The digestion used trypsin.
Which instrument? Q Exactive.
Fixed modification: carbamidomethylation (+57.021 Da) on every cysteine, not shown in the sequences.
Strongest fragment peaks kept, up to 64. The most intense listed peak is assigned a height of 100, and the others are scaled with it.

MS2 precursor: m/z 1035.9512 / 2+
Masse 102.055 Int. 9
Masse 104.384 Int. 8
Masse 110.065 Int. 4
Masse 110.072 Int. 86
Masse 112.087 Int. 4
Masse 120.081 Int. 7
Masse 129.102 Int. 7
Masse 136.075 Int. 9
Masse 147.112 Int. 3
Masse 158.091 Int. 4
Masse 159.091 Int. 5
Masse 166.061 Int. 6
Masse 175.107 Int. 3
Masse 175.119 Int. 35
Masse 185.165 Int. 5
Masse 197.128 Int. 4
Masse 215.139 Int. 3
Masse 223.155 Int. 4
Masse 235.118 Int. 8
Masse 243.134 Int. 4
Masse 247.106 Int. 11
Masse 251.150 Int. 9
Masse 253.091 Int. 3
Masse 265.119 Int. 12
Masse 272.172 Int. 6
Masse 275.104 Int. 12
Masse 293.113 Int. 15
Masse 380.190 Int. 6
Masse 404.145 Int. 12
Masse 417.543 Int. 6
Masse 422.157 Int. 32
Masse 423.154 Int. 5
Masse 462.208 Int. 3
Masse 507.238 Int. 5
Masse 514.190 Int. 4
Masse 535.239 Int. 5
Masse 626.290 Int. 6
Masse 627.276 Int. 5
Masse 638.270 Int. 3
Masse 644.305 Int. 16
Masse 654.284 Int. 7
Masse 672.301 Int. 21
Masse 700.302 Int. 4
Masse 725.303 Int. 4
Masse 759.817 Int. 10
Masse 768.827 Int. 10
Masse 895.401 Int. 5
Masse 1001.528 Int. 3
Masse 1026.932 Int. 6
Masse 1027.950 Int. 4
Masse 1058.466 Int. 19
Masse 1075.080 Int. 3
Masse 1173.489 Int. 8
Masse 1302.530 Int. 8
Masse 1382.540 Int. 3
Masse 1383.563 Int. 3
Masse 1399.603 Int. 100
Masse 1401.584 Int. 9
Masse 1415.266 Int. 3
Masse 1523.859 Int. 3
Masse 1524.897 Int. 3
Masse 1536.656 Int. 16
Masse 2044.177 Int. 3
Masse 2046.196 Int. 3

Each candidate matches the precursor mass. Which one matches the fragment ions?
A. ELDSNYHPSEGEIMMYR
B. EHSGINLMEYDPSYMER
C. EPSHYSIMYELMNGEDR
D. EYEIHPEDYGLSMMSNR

Candidate D. b and y ions that find a matching peak: 2 for A, 1 for B, 1 for C and 16 for D.

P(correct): 99%
Labelled peaks: a1+ = 102.055, immonium H = 110.072, immonium R-NH3 = 112.087, immonium Y = 136.075, y1-NH3+ = 158.091, y1+ = 175.119, internal-EI-CO = 215.139, internal-IH-CO = 223.155, internal-HP = 235.118, internal-EI = 243.134, internal-IH = 251.150, a2+ = 265.119, b2-H2O+ = 275.104, b2+ = 293.113, internal-EIH = 380.190, b3-H2O+ = 404.145, b3+ = 422.157, y4+ = 507.238, b4+ = 535.239, y5+ = 638.270, a5+ = 644.305, b5-H2O+ = 654.284, b5+ = 672.301, y12++ = 700.302, y6+ = 725.303, y13-H2O++ = 759.817, y13++ = 768.827, y8+ = 895.401, precursor-H2O++ = 1026.932, y9+ = 1058.466, y10+ = 1173.489, y11+ = 1302.530, y12+ = 1399.603, y13+ = 1536.656